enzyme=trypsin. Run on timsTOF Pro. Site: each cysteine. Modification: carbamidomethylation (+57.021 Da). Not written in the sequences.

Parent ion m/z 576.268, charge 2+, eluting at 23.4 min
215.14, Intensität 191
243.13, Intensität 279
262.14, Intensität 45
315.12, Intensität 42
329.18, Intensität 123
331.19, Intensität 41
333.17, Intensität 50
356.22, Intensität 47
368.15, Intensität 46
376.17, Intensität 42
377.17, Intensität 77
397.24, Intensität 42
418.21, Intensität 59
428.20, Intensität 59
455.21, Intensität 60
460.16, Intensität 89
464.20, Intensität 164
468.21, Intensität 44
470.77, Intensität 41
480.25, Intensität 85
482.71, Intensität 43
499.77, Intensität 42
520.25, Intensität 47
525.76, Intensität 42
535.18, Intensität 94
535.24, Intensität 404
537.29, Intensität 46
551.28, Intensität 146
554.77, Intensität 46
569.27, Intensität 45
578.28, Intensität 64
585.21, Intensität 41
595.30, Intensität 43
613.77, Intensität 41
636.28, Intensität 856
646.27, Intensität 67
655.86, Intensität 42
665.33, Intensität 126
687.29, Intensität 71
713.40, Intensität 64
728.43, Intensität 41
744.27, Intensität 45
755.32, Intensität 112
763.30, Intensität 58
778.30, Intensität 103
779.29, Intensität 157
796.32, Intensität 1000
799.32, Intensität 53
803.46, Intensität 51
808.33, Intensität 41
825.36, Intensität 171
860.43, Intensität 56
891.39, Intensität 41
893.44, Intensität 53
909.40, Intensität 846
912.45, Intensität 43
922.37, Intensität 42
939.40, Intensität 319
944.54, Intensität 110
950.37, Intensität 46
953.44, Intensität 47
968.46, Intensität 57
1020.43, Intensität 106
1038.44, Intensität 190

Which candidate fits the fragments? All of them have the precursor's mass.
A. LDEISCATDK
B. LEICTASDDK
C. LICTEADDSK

Answer: B

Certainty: 99%
Explained peaks:
215.14  a2
243.13  b2
262.14  y2
356.22  b3
377.17  y3
455.21  y8++
464.20  y4
535.24  y5
636.28  y6
778.30  y7-H2O
779.29  y7-NH3
796.32  y7
891.39  y8-H2O
909.40  y8
1020.43  y9-H2O
1038.44  y9